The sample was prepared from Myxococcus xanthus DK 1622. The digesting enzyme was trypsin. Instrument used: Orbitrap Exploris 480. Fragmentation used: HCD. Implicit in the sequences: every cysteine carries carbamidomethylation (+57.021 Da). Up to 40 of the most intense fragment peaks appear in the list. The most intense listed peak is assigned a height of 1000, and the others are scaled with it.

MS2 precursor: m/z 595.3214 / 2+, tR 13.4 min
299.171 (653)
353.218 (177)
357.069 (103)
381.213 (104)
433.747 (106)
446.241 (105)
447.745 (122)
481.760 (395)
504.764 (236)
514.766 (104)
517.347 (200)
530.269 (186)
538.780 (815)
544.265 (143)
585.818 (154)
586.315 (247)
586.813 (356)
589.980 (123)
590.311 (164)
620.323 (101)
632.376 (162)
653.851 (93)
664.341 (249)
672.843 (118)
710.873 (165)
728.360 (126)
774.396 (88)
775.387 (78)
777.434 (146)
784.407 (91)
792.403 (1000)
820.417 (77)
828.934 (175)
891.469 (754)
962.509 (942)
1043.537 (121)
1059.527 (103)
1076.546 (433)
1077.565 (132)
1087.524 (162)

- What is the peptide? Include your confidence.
  INAVCDRLTK
Estimated probability: 0.99

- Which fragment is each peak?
  y4 at 517.347, y5 +D at 632.376, y6 +C at 792.403, y7 +V at 891.469, y7^2+ at 446.241, y8 +A at 962.509, y8^2+ at 481.760, y9 +N at 1076.546, y9^2+ at 538.780, b3 +INA at 299.171, b9 at 1043.537, y6-H2O at 774.396, y6-NH3 at 775.387, y9-NH3 at 1059.527, y9-NH3^2+ at 530.269, b4-NH3 at 381.213, precursor-H2O^2+ at 586.315, precursor-NH3^2+ at 586.813

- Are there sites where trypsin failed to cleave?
  Number missed: 1, directly after R7.

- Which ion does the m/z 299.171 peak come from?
  mz=299.171; ion=b3; description=the first 3 residues (INA), charge 1+